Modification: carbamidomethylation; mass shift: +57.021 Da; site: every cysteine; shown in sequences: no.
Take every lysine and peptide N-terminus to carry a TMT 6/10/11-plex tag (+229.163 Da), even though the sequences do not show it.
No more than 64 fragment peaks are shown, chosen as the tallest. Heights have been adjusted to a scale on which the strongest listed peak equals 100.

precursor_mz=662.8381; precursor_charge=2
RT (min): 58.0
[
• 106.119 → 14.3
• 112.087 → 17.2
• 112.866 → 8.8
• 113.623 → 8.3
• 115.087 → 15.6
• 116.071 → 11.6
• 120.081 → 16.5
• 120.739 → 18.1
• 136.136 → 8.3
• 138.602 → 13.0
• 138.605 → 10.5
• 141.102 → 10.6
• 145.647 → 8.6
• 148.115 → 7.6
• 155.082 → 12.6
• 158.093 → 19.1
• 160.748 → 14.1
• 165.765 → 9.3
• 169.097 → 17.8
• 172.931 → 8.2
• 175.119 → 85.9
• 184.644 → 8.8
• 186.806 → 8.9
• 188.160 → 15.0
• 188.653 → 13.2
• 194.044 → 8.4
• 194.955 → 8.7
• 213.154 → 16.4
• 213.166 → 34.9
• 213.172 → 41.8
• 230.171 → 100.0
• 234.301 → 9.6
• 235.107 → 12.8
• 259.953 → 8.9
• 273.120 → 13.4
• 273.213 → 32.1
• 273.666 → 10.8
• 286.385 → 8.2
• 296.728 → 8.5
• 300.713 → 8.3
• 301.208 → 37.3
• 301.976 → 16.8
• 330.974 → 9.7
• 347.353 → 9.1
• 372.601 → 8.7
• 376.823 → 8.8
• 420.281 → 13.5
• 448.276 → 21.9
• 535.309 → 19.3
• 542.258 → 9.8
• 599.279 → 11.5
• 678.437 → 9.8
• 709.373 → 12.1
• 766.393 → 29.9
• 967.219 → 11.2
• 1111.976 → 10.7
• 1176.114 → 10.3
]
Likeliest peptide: AFSSSGPATDR
Probability correct: 99%
Mods: only the fixed ones
Formula: C53[13C]4H90N15[15N]O20
Precursor error: -0.4 ppm
Matched intensity: 46%
Organism: Drosophila melanogaster
Labelled peaks:
230.171: cleaved tag
175.119: y1
301.208: b1
273.213: a1
766.393: b6
448.276: b2
535.309: b3
158.093: y1-NH3
112.087: R-NH3 immonium
120.081: F immonium
420.281: a2
273.120: y2-NH3
709.373: b5
599.279: y6-NH3
542.258: y5-NH3

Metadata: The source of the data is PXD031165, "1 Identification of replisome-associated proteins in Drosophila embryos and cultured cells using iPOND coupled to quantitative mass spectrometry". Organism of origin: Drosophila melanogaster. Sample details: material: whole embryos; time: 3-5 h after egg laying (post-MZT); extract: iPOND streptavidin pull-down of EdU-labelled nascent chromatin; multiplexed conditions: EdU pulse and thymidine chase replicates. The proteins had been digested by trypsin. Fragmented using HCD.